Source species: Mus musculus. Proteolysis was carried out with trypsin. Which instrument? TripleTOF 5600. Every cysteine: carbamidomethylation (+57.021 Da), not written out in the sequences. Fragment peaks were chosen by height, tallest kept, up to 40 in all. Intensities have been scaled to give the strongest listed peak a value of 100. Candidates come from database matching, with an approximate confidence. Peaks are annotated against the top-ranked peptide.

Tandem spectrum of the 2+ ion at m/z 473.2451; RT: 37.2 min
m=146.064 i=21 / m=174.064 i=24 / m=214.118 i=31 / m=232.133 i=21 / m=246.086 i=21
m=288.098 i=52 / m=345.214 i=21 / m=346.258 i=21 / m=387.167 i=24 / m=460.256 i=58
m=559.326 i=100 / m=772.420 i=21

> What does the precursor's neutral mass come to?
944.476 Da. Working: subtract the proton mass 1.00728 from the m/z, then multiply by 2.

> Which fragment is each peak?
460.256 [y4]; 559.326 [y5 +V]; 772.420 [y7 +NV]; 288.098 [b2 +(ac)-MN]; 387.167 [b3 +V]; 146.064 [a1]; 214.118 [internal-NV]

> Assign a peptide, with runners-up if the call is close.
#1 (ac)-MNVVDLGR (prob. 0.99)